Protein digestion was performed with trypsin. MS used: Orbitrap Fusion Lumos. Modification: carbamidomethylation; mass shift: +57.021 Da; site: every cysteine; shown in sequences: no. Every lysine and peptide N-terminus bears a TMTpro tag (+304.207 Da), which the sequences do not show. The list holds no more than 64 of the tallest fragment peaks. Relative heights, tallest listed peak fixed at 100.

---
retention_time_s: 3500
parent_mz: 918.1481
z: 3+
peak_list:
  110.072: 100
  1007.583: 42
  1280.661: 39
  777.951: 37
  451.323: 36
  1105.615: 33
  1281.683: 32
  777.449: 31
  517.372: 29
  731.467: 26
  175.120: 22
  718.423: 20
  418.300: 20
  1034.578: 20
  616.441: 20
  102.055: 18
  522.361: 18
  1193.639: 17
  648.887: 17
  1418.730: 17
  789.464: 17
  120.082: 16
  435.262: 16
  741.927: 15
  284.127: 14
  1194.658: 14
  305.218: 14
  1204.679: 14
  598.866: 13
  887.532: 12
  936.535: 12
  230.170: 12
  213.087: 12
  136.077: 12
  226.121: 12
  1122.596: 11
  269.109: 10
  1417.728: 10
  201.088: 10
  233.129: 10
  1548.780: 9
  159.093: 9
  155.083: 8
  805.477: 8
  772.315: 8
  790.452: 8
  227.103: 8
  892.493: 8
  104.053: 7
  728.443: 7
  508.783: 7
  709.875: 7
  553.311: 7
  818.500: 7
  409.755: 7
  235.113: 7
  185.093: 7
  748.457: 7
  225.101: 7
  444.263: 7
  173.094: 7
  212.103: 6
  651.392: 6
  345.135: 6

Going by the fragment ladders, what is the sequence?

The precursor ion (m/z 918.1481, charge 3+) has a neutral mass of 2751.422 Da.

y series read C-terminus first; origin at water plus a proton (19.018):
y1 175.120: +156.102 = R
y? 718.423: +543.303 = unidentified residues
y? 789.464: +71.041 = A
y? 936.535: +147.071 = F
y? 1007.583: +71.048 = A
y? 1122.596: +115.013 = D
y? 1193.639: +71.043 = A
y? 1280.661: +87.022 = S
y? 1417.728: +137.067 = H
y? 1548.780: +131.052 = M
Subtract the last y ion from the whole peptide (MH+): 1203.65 = unidentified residues

b ions, from the N-terminus, starting at a proton (1.007):
b1 418.300: +417.293 = L/I with the terminal +304.21
b2 517.372: +99.072 = V
b3 616.441: +99.069 = V
b4 731.467: +115.026 = D
b5 818.500: +87.033 = S
b7 1034.578: +216.078 = possibly D + T, or E + S
b8 1105.615: +71.037 = A
b9 1204.679: +99.064 = V

That gives LVVDS[216.078]AVMHSADAFA[543.303]R; these steps do not settle the rest. I and L are not distinguished.

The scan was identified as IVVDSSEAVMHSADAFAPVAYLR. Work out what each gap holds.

Gap 216.078 -> SE (216.075)
Gap 543.303 -> PVAYL (543.306)
Peptide mass: 2751.423 Da (calculated).

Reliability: 99%
Peak annotations: 102.055 [E immonium], 104.053 [M immonium], 110.072 [H immonium], 120.082 [F immonium], 136.077 [Y immonium], 173.094 [int EA-CO], 175.120 [y1], 201.088 [int EA], 225.101 [int HS], 269.109 [int MH], 305.218 [whole tag], 418.300 [b1], 517.372 [b2], 616.441 [b3], 718.423 [y6], 731.467 [b4], 789.464 [y7], 818.500 [b5], 887.532 [b6-H2O], 936.535 [y8], 1007.583 [y9], 1034.578 [b7], 1105.615 [b8], 1122.596 [y10], 1193.639 [y11], 1204.679 [b9], 1280.661 [y12], 1417.728 [y13], 1418.730 [y13 13C], 1548.780 [y14]